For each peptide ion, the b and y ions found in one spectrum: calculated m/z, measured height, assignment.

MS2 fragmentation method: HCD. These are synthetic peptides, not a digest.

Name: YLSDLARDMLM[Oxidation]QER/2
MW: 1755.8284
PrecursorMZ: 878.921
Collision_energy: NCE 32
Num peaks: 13
175.119 81 y1
277.155 26 b2
304.162 10 y2
432.220 6 y3
479.214 7 b4
583.276 6 y9^2
639.818 100 y10^2
823.380 31 y6
934.463 67 b8
938.407 9 y7
1165.545 7 y9
1178.587 18 b10
1582.724 6 b13

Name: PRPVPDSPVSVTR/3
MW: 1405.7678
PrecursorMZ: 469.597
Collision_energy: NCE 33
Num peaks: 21
175.119 11 y1
225.645 3 b4^2
254.161 14 b2
274.171 2 b5^2
276.167 6 y2
329.698 35 y6^2
331.685 11 b6^2
373.214 3 y7^2
375.201 7 b7^2
375.235 6 y3
423.727 10 b8^2
450.282 46 b4
462.267 100 y4
473.261 2 b9^2
479.254 2 y9^2
561.336 44 y5
658.388 45 y6
662.362 42 b6
745.420 9 y7
749.394 36 b7
860.447 5 y8

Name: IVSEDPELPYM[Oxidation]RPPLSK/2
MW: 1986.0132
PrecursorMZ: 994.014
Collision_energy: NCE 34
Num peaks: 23
147.113 3 y1
213.160 45 b2
234.145 9 y2
300.192 13 b3
541.334 23 y5
544.261 18 b5
552.797 16 y9^2
609.339 9 y10^2
641.314 3 b6
697.436 12 y6
722.387 28 y12^2
770.357 15 b7
779.900 3 y13^2
844.471 5 y7
883.441 9 b8
887.938 6 y15^2
937.472 3 y16^2
1007.534 5 y8
1104.587 100 y9
1217.671 13 y10
1346.714 7 y11
1443.766 28 y12
1558.793 6 y13